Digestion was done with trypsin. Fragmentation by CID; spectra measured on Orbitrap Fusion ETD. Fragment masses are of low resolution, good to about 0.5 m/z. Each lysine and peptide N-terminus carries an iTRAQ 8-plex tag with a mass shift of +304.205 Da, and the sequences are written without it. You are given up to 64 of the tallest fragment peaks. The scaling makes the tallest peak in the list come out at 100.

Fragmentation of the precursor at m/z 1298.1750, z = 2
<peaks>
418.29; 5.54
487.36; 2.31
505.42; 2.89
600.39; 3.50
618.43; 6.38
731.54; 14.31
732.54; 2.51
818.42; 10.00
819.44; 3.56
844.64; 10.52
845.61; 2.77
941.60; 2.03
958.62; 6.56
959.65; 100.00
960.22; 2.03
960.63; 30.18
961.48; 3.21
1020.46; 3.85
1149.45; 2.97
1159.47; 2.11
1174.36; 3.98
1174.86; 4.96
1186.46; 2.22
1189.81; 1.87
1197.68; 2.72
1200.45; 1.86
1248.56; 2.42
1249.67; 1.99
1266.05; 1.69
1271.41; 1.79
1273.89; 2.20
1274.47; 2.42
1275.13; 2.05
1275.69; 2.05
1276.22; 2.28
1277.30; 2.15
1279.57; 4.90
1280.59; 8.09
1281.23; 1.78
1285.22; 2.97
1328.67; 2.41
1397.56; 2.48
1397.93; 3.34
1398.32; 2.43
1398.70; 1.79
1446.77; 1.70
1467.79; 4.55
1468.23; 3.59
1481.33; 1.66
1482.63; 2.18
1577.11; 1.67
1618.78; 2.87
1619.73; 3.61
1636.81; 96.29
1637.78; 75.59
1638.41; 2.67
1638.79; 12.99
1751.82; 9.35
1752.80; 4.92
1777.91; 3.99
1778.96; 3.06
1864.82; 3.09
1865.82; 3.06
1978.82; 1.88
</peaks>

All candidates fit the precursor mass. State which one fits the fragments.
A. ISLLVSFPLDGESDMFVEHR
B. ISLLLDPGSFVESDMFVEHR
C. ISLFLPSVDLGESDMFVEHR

Best fit: B
Matching the b and y ions to the spectrum gives 11 for A, 17 for B and 8 for C.

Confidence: confident
Ions assigned:
y6: 818.42
y8: 1020.46
y9: 1149.45
y10: 1248.56
y12: 1482.63
y14: 1636.81
y15: 1751.82
y16: 1864.82
b1: 418.29
b2: 505.42
b3: 618.43
b4: 731.54
b5: 844.64
b6: 959.65
b14: 1777.91
y14-H2O: 1618.78
y14-NH3: 1619.73
b2-H2O: 487.36
b3-H2O: 600.39
b6-H2O: 941.60
b4+i: 732.54
y6+i: 819.44
b5+i: 845.61
y10+i: 1249.67
y14+i: 1637.78
y15+i: 1752.80
b14+i: 1778.96
y16+i: 1865.82